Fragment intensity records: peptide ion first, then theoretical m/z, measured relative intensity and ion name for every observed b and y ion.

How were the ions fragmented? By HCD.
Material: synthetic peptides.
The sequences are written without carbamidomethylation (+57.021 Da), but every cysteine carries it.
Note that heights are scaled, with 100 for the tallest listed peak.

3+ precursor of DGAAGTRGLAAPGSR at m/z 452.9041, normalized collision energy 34
173.056;38(b2) 175.119;27(y1) 208.616;23(y4²⁺)
244.093;22(b3) 244.135;2(y5²⁺) 262.151;2(y2)
315.130;3(b4) 319.172;8(y3) 343.664;1(b8²⁺)
372.151;1(b5) 400.206;2(b9²⁺) 416.225;39(y4)
435.725;1(b10²⁺) 442.757;2(y9²⁺) 487.262;8(y5)
493.281;6(y10²⁺) 521.791;79(y11²⁺) 557.310;100(y12²⁺)
558.299;21(y6) 592.828;33(y13²⁺) 621.339;18(y14²⁺)
671.383;1(y7) 686.322;2(b8) 728.405;5(y8)
870.443;2(b10) 941.480;1(b11)

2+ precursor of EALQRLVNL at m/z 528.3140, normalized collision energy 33
132.102;100(y1) 201.087;20(b2) 246.145;18(y2)
614.398;15(y5) 742.457;24(y6) 810.483;37(b7)
855.541;20(y7) 924.526;44(b8)

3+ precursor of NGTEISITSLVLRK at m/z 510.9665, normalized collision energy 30
147.113;13(y1) 172.072;20(b2) 258.187;5(y4²⁺)
273.119;9(b3) 303.214;9(y2) 314.729;8(y5²⁺)
358.245;14(y6²⁺) 402.162;3(b4) 408.769;31(y7²⁺)
416.298;31(y3) 465.311;16(y8²⁺) 508.827;100(y9²⁺)
515.366;52(y4) 565.369;69(y10²⁺) 602.278;1(b6)
628.450;28(y5) 629.890;54(y11²⁺) 692.893;2(b13²⁺)
708.925;26(y13²⁺) 715.482;55(y6) 816.530;65(y7)
929.614;10(y8) 1016.646;31(y9) 1129.730;4(y10)

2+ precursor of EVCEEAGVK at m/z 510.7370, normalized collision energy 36
147.113;77(y1) 229.118;6(b2) 246.181;16(y2)
303.203;35(y3) 374.240;62(y4) 396.681;19(y7²⁺)
503.282;47(y5) 632.325;60(y6) 792.356;100(y7)

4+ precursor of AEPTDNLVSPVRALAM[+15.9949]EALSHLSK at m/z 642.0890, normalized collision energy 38
147.113;34(y1) 201.087;92(b2) 234.145;40(y2)
342.706;9(y6²⁺) 347.229;40(y3) 399.187;17(b4)
442.745;12(y8²⁺) 484.288;38(y4) 571.320;87(y5)
575.982;9(y16³⁺) 640.336;21(b12²⁺) 684.404;65(y6)
755.441;49(y7) 819.953;41(y15²⁺) 841.433;10(b16²⁺)
863.469;100(y16²⁺) 884.484;38(y8) 913.004;42(y17²⁺)
1026.567;12(y19²⁺) 1084.081;12(y20²⁺) 1134.604;10(y21²⁺)

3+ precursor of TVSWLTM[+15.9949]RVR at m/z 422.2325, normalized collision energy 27
175.119;3(y1) 201.123;10(b2) 274.187;1(y2)
288.155;1(b3) 339.689;1(y5²⁺) 396.231;4(y6²⁺)
430.288;1(y3) 489.271;7(y7²⁺) 532.787;100(y8²⁺)
582.321;6(y9²⁺) 587.319;1(b5) 678.372;1(y5)

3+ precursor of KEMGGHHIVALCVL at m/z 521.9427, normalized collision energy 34
132.102;41(y1) 231.170;15(y2) 258.145;3(b2)
389.177;17(b7²⁺) 389.185;17(b3) 391.201;1(y3)
445.719;25(b8²⁺) 495.253;37(b9²⁺) 503.228;1(b5)
530.771;100(b10²⁺) 587.313;54(b11²⁺) 588.321;7(y11²⁺)
640.287;3(b6) 653.842;5(y12²⁺) 667.329;20(b12²⁺)
716.863;2(b13²⁺) 777.346;4(b7) 890.430;4(b8)
989.499;2(b9) 1060.536;2(b10) 1173.620;3(b11)

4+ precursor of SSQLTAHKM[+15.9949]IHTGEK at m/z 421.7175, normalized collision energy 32
147.113;65(y1) 175.071;81(b2) 217.616;2(y4²⁺)
276.155;9(y2) 286.145;16(y5²⁺) 303.130;4(b3)
333.177;51(y3) 342.687;4(y6²⁺) 366.190;23(y9³⁺)
389.869;19(y10³⁺) 416.205;19(y7²⁺) 416.214;19(b4)
417.549;11(b11³⁺) 423.552;43(y11³⁺) 434.225;100(y4)
451.231;2(b12³⁺) 461.247;44(y12³⁺) 480.253;36(y8²⁺)
548.782;98(y9²⁺) 571.283;57(y5) 584.301;52(y10²⁺)
625.819;21(b11²⁺) 634.824;94(y11²⁺) 684.367;27(y6)
691.366;65(y12²⁺) 831.403;31(y7) 959.498;24(y8)
1096.557;2(y9)

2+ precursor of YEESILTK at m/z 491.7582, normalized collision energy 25
147.113;11(y1) 248.160;11(y2) 293.113;61(b2)
361.245;9(y3) 422.156;6(b3) 474.329;4(y4)
509.188;2(b4) 561.361;17(y5) 690.403;100(y6)
819.446;38(y7)

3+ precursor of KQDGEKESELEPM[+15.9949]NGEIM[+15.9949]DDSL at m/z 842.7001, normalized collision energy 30
132.102;50(y1) 219.134;100(y2) 372.188;24(b3)
516.236;25(b9²⁺) 558.252;49(b5) 572.778;32(b10²⁺)
596.223;18(y5) 637.299;84(b11²⁺) 686.347;34(b6)
759.343;23(b13²⁺) 815.389;22(b7) 816.365;27(b14²⁺)
902.421;16(b8) 909.397;75(b16²⁺) 965.939;46(b17²⁺)
1031.464;30(b9) 1039.456;20(b18²⁺) 1144.548;30(b10)
1253.502;26(y11) 1273.591;67(b11)

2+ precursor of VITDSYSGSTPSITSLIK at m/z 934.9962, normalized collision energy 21
147.113;20(y1) 213.160;21(b2) 260.197;12(y2)
314.207;17(b3) 429.234;16(b4) 460.313;13(y4)
516.266;20(b5) 561.361;28(y5) 679.330;32(b6)
766.362;19(b7) 828.920;50(y16²⁺) 858.529;100(y8)
910.415;19(b9) 959.577;32(y9) 1011.463;15(b10)
1046.609;18(y10) 1103.631;64(y11) 1190.663;76(y12)
1353.726;27(y13) 1440.758;14(y14) 1555.785;10(y15)
1656.833;11(y16)

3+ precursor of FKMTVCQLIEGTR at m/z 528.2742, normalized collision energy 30
175.119;11(y1) 276.167;10(y2) 276.171;10(b2)
288.161;6(y5²⁺) 304.167;1(b5²⁺) 333.188;38(y3)
384.183;7(b6²⁺) 407.211;2(b3) 448.212;6(b7²⁺)
462.231;98(y4) 488.748;3(y8²⁺) 504.754;3(b8²⁺)
508.259;6(b4) 575.315;100(y5) 607.327;17(b5)
688.399;39(y6) 718.373;2(y12²⁺) 767.358;7(b6)
816.457;11(y7) 895.416;21(b7) 976.488;5(y8)
1008.501;15(b8)